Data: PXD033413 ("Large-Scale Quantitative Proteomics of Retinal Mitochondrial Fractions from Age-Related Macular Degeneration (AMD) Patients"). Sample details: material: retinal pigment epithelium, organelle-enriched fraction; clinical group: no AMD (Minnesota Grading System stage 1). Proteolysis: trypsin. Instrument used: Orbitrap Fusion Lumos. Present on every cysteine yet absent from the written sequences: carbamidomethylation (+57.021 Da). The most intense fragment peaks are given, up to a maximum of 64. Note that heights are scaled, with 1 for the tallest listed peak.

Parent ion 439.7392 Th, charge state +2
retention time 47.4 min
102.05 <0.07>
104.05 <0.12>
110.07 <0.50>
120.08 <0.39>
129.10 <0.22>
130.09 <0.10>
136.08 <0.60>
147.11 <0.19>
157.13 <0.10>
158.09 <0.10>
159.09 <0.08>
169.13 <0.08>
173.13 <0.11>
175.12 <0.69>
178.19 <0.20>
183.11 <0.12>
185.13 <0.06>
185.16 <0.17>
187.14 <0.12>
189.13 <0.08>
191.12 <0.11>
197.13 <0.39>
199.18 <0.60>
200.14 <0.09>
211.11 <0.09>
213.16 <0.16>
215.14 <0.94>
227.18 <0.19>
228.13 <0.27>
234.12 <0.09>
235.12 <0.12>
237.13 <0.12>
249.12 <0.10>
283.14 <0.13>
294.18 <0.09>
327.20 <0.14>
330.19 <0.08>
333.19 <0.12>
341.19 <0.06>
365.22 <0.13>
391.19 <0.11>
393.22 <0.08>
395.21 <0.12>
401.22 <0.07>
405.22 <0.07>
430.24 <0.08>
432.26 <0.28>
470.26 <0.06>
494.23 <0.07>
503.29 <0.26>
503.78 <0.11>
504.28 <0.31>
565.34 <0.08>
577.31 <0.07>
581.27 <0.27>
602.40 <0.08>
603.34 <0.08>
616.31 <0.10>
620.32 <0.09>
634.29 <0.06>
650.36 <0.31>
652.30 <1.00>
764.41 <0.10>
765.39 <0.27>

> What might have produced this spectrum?
LLASFGDR
Certainty: very strong, 99%
Lower-ranked matches: none found

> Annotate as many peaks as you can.
y1 175.12, y4 494.23, y5 581.27, y6 652.30, y7 765.39, b2 227.18, y1-NH3 158.09, y6-H2O 634.29, a2 199.18, Imm-F 120.08

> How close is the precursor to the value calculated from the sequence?
From the calculated m/z, 439.7402, an error of -2.2 ppm follows.

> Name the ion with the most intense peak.
You are looking at y6 at m/z 652.30, which corresponds to the last 6 residues (ASFGDR), charge 1+.